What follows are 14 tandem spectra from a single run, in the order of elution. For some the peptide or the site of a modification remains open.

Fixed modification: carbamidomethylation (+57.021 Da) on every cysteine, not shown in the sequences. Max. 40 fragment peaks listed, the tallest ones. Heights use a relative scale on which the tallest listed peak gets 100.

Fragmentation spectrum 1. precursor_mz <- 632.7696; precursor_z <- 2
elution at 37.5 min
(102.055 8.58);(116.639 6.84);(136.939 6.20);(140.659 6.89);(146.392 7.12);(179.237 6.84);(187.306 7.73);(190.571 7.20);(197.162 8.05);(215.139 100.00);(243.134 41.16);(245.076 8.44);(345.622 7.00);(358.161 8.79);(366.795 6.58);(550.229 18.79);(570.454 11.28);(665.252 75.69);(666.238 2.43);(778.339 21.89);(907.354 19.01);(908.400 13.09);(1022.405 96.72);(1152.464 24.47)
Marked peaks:
imm. E 102.055
a2 215.139
b2 243.134
internal ED 245.076
b3 358.161
y4 550.229
y5 665.252
y6 778.339
y8 1022.405
Shortlist:
1) LEDEIDNCEK (99%)
Modifications: only the fixed ones
Bond coverage: 5 of 9
Protein: Dynein, axonemal, heavy chain 3, isoform D (Dnah3, Q9VZ77)
Residues the ladder does not order: L1-E2, N7-K10

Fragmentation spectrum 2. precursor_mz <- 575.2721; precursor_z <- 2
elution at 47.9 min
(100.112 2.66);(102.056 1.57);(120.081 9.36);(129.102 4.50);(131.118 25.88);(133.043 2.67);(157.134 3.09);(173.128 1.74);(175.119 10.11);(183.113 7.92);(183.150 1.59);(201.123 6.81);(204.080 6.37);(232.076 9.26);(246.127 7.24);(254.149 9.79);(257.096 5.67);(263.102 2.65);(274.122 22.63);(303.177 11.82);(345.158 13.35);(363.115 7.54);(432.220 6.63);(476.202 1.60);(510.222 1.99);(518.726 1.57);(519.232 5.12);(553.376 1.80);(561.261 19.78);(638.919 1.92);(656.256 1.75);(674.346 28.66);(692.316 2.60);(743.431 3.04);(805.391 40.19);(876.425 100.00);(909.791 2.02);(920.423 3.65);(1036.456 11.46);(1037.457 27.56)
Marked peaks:
imm. E 102.056
imm. C(cam) 133.043
y1 175.119
internal CA-CO 204.080
internal CA 232.076
a2 246.127
b2 274.122
y2 303.177
b3 345.158
internal CAM 363.115
y3 432.220
b4 476.202
y8-NH3^2 510.222
y8^2 518.726
y4 561.261
y5 674.346
y6 805.391
y7 876.425
y8 1036.456
Shortlist:
1) ICAMLEEQR (99%)
Modifications: only the fixed ones
Bond coverage: 8 of 8
Protein: Dynein axonemal heavy chain 7 (Dhc36C, A0A6H2EJG3)
Residues the ladder does not order: none

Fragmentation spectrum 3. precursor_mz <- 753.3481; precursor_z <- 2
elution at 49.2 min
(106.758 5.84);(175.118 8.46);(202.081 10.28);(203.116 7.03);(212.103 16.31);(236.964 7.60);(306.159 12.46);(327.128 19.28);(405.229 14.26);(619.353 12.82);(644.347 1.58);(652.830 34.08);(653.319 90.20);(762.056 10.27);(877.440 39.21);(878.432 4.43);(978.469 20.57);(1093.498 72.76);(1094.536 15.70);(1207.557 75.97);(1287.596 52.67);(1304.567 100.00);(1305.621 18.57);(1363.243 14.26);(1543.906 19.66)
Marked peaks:
y1 175.118
b2 202.081
internal NP 212.103
y2 306.159
internal PND 327.128
y3 405.229
y5 619.353
y7 877.440
y9 1093.498
y10 1207.557
y11-NH3 1287.596
Shortlist:
1) SNPNDTEETIVMR (99%)
Modifications: none
Bond coverage: 8 of 12
Protein: Male fertility factor kl3 (kl-3, A8Y5B7)
Residues the ladder does not order: S1-N2, D5-T6, T9-I10

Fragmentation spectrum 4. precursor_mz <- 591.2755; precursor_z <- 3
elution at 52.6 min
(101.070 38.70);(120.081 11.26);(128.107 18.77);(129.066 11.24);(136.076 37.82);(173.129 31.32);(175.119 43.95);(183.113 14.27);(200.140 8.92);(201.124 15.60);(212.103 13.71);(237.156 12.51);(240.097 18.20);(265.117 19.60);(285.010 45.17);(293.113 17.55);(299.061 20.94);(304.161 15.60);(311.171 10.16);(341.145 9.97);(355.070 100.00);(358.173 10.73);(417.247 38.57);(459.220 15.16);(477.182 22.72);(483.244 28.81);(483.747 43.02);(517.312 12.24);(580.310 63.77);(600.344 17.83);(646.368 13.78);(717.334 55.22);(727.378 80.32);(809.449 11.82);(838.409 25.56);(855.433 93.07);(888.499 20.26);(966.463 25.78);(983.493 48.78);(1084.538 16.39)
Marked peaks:
imm. Q 101.070
y1 175.119
y6 717.334
Shortlist:
1) ECPNEIQIAPCPSTR (60%)

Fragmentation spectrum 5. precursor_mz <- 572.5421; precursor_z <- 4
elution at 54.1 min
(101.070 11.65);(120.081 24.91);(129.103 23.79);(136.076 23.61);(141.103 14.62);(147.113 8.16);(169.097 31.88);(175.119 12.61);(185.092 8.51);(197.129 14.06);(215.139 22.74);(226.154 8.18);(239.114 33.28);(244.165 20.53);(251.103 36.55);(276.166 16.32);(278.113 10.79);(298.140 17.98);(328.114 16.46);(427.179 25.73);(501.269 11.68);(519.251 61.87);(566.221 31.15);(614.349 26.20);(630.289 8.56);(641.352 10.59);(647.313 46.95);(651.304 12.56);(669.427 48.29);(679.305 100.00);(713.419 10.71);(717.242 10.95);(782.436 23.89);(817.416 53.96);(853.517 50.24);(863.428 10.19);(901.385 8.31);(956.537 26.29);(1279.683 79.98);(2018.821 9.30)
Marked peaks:
y1-H2O 129.103
y1 147.113
y2-H2O 226.154
b2 239.114
y2 244.165
internal PAE 298.140
internal PDD 328.114
internal PAEE 427.179
b5 566.221
y6 669.427
b6 679.305
y8 853.517
y12 1279.683
Shortlist:
1) THPDDIITDPAEEPSPSIKPK (90%)
Modifications: none
Bond coverage: 8 of 20
Residues the ladder does not order: T1-H2, P3-D5, I7-D9, P10-E13, P14-S15, P16-K19

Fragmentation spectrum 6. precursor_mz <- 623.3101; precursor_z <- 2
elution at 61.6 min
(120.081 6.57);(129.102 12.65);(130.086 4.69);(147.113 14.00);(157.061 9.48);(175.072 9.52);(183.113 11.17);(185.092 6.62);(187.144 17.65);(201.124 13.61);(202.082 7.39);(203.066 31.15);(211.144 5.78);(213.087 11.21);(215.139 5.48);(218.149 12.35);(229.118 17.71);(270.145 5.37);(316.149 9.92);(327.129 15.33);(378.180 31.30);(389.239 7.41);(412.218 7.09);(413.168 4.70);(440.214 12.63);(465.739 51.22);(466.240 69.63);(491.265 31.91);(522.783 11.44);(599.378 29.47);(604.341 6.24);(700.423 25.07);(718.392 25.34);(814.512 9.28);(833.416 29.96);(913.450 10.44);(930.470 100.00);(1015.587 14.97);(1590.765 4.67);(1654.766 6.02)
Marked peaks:
y1-H2O 129.102
y1-NH3 130.086
y1 147.113
a2 175.072
internal PD-CO 185.092
y2-NH3 201.124
b2 203.066
internal LP 211.144
internal PD 213.087
y2 218.149
internal DL 229.118
b3 316.149
internal PDN 327.129
y3 378.180
internal LPDN 440.214
y8^2 465.739
y4 491.265
y6 718.392
y7 833.416
y8-NH3 913.450
y8 930.470
Shortlist:
1) SDLPDNILCAK (99%)
Modifications: only the fixed ones
Bond coverage: 8 of 10
Protein: Dynein axonemal heavy chain 7 (Dhc36C, A0A6H2EJG3)
Residues the ladder does not order: S1-D2, N6-I7

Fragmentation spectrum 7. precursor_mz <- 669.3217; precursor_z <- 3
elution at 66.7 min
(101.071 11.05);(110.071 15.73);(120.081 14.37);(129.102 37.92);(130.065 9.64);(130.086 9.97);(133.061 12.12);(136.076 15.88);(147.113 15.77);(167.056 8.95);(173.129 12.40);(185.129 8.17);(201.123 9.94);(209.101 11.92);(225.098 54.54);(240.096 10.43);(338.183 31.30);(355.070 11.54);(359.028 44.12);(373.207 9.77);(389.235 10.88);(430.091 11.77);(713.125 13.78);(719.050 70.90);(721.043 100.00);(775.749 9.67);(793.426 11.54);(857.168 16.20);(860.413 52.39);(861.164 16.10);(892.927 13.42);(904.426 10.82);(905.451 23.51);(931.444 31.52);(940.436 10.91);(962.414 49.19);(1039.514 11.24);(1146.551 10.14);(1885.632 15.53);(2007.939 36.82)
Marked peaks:
imm. Q 101.071
imm. H 110.071
y1-H2O 129.102
y1-NH3 130.086
imm. Y 136.076
y1 147.113
b2 225.098
b3 338.183
y3 373.207
b7 860.413
b8 931.444
y8 962.414
y10 1146.551
Shortlist:
1) SHLHAWQAIYDHSSPEK (90%)
Modifications: none
Bond coverage: 7 of 16
Protein: Dynein heavy chain at 62B (Dhc62B, Q7KVA7)
Residues the ladder does not order: S1-H2, H4-Q7, Y10-S14, P15-E16

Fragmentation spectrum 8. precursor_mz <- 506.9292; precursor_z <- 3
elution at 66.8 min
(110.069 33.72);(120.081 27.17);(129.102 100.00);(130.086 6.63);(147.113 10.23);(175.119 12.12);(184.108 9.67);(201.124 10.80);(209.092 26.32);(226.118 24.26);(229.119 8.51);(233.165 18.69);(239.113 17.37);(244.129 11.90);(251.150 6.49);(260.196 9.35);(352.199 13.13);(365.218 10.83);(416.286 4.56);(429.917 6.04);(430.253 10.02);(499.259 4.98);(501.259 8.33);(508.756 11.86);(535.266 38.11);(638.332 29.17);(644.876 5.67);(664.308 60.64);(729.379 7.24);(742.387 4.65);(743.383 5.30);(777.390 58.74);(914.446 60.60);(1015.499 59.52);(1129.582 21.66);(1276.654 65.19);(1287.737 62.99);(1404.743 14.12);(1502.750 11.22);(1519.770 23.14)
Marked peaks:
imm. H 110.069
imm. F 120.081
y1 175.119
internal SL 201.124
b2-H2O 226.118
internal TH 239.113
b2 244.129
internal HL 251.150
internal ITH 352.199
parent-NH3^3 501.259
y4 535.266
y10^2 638.332
y5 664.308
b6 742.387
y6 777.390
y7 914.446
y8 1015.499
Shortlist:
1) DKFITHLESLCR (98%)
Modifications: only the fixed ones
Bond coverage: 7 of 11
Protein: Dynein axonemal heavy chain 7 (Dhc36C, A0A6H2EJG3)
Residues the ladder does not order: D1-K2, F3-I4, S9-C11

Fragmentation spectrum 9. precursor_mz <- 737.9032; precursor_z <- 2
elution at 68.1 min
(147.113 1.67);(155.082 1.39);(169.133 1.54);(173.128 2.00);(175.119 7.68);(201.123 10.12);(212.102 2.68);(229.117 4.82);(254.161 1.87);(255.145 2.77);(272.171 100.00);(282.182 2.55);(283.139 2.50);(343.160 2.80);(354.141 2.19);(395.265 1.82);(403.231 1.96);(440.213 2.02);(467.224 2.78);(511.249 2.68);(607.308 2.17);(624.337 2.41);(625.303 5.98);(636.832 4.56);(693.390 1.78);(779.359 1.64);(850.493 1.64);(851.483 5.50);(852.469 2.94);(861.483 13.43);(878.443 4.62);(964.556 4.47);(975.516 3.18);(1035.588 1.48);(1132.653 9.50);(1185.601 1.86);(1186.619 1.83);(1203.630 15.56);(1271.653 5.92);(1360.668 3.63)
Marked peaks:
y1 175.119
a2 201.123
internal NP 212.102
b2 229.117
y2-H2O 254.161
y2-NH3 255.145
y2 272.171
internal PAL 282.182
internal NPA 283.139
b3 343.160
internal HTD 354.141
internal PALL 395.265
b4 440.213
internal LHTD 467.224
b5 511.249
b6-NH3 607.308
b6 624.337
y5 625.303
b8 850.493
y8 964.556
y9 1035.588
y10 1132.653
b11-NH3 1186.619
b11 1203.630
Shortlist:
1) DLNPALLLHTDPR (99%)
Modifications: none
Bond coverage: 8 of 12
Protein: Male fertility factor kl5 (kl-5, Q5LJN5)
Residues the ladder does not order: D1-L2, H9-D11

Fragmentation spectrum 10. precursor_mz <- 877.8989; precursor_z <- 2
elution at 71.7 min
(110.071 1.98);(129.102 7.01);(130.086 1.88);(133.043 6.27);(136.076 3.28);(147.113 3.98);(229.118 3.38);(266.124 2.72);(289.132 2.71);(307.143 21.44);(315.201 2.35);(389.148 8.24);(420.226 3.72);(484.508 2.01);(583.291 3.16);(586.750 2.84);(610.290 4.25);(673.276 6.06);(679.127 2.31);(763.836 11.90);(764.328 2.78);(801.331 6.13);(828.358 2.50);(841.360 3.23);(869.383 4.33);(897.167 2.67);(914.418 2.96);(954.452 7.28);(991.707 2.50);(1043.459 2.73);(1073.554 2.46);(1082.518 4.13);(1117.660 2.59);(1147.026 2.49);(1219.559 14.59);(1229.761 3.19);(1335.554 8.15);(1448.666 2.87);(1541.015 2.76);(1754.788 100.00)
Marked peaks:
imm. H 110.071
y1-H2O 129.102
y1-NH3 130.086
imm. C(cam) 133.043
imm. Y 136.076
y1 147.113
b2 229.118
internal HQ 266.124
y2-H2O 289.132
y2 307.143
b3 389.148
y3 420.226
y4 583.291
b9^2 586.750
y9^2 610.290
b5 673.276
y11^2 763.836
b6 801.331
y12^2 828.358
y6 841.360
parent-NH3^2 869.383
b7 914.418
y7 954.452
b8 1043.459
y8 1082.518
y9 1219.559
b10 1335.554
b11 1448.666
parent 1754.788
Shortlist:
1) VECFHQLEEYLCK (99%)
Modifications: only the fixed ones
Bond coverage: 12 of 12
Protein: PFTAIRE-interacting factor 1B (Pif1B, Q8WTI7)
Residues the ladder does not order: none

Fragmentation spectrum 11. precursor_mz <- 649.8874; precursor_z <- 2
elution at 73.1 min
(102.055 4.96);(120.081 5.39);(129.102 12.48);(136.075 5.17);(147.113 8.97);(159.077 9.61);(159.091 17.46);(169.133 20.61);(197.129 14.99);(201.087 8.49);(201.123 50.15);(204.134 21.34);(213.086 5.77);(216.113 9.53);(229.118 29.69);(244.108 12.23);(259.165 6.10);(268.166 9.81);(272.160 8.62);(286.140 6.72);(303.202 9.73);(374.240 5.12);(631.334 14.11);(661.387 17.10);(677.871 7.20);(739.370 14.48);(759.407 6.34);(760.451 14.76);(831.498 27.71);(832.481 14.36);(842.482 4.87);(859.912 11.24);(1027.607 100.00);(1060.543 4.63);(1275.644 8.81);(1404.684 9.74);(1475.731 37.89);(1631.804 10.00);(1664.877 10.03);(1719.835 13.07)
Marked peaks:
y1-H2O 129.102
y1 147.113
b2 159.077
internal PVA 268.166
b3 272.160
y7 661.387
y8 760.451
y9 831.498
y11 1027.607
Shortlist:
1) SALPVAVATALASK (90%)
Modifications: none
Bond coverage: 6 of 13
Residues the ladder does not order: S1-A2, P4-V5, A8-S13
Probably co-isolated: VEGWAESQSMHAFLAVGK, 3+, precursor 649.65. Ions: y2 204.134, b2 229.118, b3 286.140, y3 303.202, y4 374.240, y8 842.482, y12 1275.644, y13 1404.684, y14 1475.731

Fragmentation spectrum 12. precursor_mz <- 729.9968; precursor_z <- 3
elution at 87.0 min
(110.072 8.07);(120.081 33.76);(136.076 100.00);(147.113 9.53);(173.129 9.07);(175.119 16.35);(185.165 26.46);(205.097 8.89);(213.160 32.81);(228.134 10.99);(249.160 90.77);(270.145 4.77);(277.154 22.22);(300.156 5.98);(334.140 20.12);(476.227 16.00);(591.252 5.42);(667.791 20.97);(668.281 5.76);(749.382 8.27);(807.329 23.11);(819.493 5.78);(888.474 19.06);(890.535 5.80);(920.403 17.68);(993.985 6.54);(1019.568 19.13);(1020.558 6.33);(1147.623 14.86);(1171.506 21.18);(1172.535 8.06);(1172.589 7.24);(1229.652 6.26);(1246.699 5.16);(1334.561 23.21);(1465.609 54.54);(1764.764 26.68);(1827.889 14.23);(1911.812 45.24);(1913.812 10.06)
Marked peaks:
imm. H 110.072
imm. F 120.081
imm. Y 136.076
y1 175.119
internal FG 205.097
a2 249.160
b2 277.154
internal GEI 300.156
internal FGE 334.140
y3 476.227
y4 591.252
y11^2 667.791
y6 807.329
y7 920.403
y10 1171.506
y11 1334.561
y12 1465.609
y15 1764.764
y16 1911.812
Shortlist:
1) YLFGEIMYGGHITDDWDR (99%)
Modifications: none
Bond coverage: 10 of 17
Residues the ladder does not order: Y1-L2, G4-I6, G9-H11, T13-D14, W16-D17

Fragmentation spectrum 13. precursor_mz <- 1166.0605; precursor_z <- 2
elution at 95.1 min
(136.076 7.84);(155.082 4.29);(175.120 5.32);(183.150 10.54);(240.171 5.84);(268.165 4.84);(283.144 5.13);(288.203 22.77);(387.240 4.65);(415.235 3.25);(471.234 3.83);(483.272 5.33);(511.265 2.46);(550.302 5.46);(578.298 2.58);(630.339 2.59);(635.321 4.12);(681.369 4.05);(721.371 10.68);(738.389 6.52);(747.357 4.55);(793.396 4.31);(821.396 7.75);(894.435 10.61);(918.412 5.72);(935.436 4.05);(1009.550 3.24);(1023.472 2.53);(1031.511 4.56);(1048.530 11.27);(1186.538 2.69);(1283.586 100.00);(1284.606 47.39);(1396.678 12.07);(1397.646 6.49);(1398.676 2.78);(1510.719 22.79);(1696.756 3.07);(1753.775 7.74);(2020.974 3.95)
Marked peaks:
imm. Y 136.076
internal GP 155.082
y1 175.120
internal GPI 268.165
a2 283.144
y2 288.203
internal FGPI 415.235
internal IGWN 471.234
internal WNIP 511.265
a5 550.302
b5 578.298
b6 635.321
internal PIGWNI 681.369
y6 747.357
b7 821.396
y7 894.435
b8-NH3 918.412
b8 935.436
y8 1023.472
b9-NH3 1031.511
b9 1048.530
y9 1186.538
y10 1283.586
y11 1396.678
y12 1510.719
y17 2020.974
Shortlist:
1) YFGPIGWNIPYEFNETDLR (99%)
Modifications: none
Bond coverage: 12 of 18
Protein: Dynein axonemal heavy chain 7 (Dhc36C, A0A6H2EJG3)
Residues the ladder does not order: Y1-F2, G3-I5, N14-D17

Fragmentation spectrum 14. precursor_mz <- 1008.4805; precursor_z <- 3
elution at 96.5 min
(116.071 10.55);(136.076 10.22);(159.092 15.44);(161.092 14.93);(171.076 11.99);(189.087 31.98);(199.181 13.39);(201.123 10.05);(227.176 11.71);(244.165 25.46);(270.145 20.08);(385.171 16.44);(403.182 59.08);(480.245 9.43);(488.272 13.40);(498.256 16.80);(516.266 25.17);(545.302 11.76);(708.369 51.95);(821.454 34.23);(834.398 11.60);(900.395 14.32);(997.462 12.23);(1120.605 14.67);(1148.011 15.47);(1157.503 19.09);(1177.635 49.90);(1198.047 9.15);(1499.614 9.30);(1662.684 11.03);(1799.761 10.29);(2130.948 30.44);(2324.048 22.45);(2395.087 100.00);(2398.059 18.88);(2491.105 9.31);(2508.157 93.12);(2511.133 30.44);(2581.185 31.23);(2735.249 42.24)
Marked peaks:
imm. Y 136.076
a2 161.092
b2-H2O 171.076
b2 189.087
internal II-CO 199.181
internal TV 201.123
internal II 227.176
y2 244.165
b3-H2O 270.145
b4-H2O 385.171
b4 403.182
a5 488.272
b5-H2O 498.256
b5 516.266
y7 834.398
y14^2 900.395
y8 997.462
y9 1157.503
y19^2 1198.047
y13 1662.684
y14 1799.761
y17 2130.948
y19 2395.087
y20-NH3 2491.105
y20 2508.157
Shortlist:
1) STVDIITYAFLHYDQVCYCIDTTPK (90%)
Modifications: only the fixed ones
Bond coverage: 11 of 24
Protein: LP03867p (Dmel\CG3517, Q9VDW9)
Residues the ladder does not order: S1-T2, V3-D4, T7-Y8, A9-L11, Y13-V16, C19-T23, P24-K25

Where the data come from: Sample origin: Drosophila melanogaster. Conditions of this sample: strain: w1118; material: sperm from seminal vesicles; time: 7 days old; medium: cornmeal medium. Digestion protease: trypsin. Acquired on Q Exactive.